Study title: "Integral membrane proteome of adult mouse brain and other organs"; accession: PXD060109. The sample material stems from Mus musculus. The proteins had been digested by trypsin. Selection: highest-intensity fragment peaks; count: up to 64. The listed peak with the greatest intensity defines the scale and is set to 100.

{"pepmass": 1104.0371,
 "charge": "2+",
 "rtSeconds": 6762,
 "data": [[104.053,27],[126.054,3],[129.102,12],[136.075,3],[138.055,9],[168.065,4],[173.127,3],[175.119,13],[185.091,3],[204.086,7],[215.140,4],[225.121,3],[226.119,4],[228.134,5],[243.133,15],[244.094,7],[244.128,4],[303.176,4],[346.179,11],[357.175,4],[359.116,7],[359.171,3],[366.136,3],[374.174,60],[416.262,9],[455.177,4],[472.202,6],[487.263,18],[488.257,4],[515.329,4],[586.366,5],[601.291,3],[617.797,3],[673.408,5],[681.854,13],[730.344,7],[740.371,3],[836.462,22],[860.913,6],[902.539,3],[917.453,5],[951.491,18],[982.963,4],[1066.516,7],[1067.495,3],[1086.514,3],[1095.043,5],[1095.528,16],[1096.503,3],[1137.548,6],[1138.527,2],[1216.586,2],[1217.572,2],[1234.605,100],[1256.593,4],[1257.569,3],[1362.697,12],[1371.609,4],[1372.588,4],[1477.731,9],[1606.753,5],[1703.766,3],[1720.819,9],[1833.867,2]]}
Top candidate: [Formyl]-TLMLNEDKPADDYSAVLQR, probability 85% or anything else, probability 15%
PTMs: formylation on the N-terminus
Elemental formula: C94H151N25O34S
Theoretical neutral mass: 2206.0576 Da
Cleavages seen: 17 of 18
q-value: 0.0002
From protein: Sarcalumenin (Srl, Q7TQ48)
Organism: Mus musculus
Observed mass: 2206.060 Da
Peak assignments: imm(M) (104.053), imm(Y) (136.075), y1 (175.119), a2 (215.140), b2-H2O (225.121), int(LN) (228.134), b2 (243.133), int(NE) (244.094), int(DK) (244.128), y2 (303.176), a3 (346.179), int(LNE) (357.175), int(NED) (359.116), int(MLN) (359.171), b3 (374.174), y3 (416.262), int(LNED) (472.202), b4 (487.263), y4 (515.329), y5 (586.366), b5 (601.291), y11++ (617.797), y6 (673.408), y12++ (681.854), b6 (730.344), y7 (836.462), y15++ (860.913), y16++ (917.453), y8 (951.491), y17++ (982.963), y9 (1066.516), p-H2O++ (1095.043), p-NH3++ (1095.528), y10 (1137.548), y11-H2O (1216.586), y11-NH3 (1217.572), y11 (1234.605), b11 (1256.593), y12 (1362.697), b12 (1371.609), y13 (1477.731), y14 (1606.753), y15-NH3 (1703.766), y15 (1720.819)